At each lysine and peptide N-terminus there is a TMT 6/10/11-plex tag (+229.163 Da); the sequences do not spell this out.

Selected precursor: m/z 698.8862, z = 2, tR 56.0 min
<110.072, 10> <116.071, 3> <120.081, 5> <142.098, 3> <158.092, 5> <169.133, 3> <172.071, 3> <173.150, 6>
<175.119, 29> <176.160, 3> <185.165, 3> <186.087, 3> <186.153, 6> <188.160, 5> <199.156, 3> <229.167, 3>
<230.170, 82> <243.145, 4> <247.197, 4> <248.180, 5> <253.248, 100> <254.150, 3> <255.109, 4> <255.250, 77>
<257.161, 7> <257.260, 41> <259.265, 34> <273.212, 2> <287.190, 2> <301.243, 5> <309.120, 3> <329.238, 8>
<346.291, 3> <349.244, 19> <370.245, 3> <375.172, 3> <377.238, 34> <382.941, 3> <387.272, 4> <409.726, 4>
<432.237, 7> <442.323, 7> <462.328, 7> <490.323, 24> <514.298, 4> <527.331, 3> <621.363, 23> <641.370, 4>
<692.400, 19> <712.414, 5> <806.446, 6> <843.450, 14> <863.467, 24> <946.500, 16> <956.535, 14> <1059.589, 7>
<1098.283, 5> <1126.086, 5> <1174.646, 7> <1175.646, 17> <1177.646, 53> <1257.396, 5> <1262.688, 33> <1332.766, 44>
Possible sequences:
#1 FIMANGM(ox)LVR (prob. 0.99)
Formula: C59[13C]4H106N15[15N]O15S2; Share of listed intensity explained: 39%; Residues whose order the peaks leave open: L8-V9
Annotation:
mz,ion
175.119,y1 +R
387.272,y3 +LV
377.238,b1 +F
490.323,b2 +I
621.363,b3 +M
692.400,b4 +A
806.446,b5 +N
863.467,b6 +G
158.092,y1-NH3
257.161,y2-NH3
370.245,y3-NH3
527.331,y5-CH4SO
641.370,y6-CH4SO
712.414,y7-CH4SO
843.450,y8-CH4SO
956.535,y9-CH4SO
946.500,b7-CH4SO
1059.589,b8-CH4SO
349.244,a1
462.328,a2
120.081,Imm-F
230.170,cleaved tag

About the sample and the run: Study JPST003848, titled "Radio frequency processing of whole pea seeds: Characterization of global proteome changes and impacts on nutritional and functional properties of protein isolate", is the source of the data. Origin (species): Lathyrus oleraceus subsp. oleraceus. Conditions of this sample: material: seed protein isolate. Proteolysis: trypsin. Mass spectrometer: Q Exactive.